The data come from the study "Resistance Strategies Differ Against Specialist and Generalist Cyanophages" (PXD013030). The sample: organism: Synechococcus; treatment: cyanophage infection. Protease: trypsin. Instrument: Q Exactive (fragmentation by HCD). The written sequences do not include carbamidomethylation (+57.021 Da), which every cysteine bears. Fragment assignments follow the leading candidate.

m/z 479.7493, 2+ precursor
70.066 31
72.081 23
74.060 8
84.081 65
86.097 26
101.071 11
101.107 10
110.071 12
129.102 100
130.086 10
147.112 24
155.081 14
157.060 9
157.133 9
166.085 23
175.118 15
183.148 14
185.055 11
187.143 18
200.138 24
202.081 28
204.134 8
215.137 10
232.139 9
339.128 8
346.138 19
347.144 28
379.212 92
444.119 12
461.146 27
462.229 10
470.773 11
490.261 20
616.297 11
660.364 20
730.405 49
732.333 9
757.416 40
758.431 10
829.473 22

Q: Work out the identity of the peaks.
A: 147.112 y1 | 204.134 y2 | 490.261 y6 | 660.364 y8 | 757.416 y9 | 379.212 y9^2 | 202.081 b2 | 129.102 y1-H2O | 130.086 y1-NH3 | 185.055 b2-NH3 | 339.128 b4-NH3 | 70.066 imm P | 74.060 imm T | 84.081 imm K-NH3 | 86.097 imm L/I | 101.107 imm K

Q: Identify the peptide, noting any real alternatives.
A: SNPGLGATGGK
Probability: 0.99
Alternative assignments: none close

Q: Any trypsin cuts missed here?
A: Missed cleavages: none.

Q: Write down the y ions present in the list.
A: y1, y2, y6, y8 and y9.

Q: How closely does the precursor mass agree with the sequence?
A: theoretical_mz=479.7513; error=-4.1 ppm.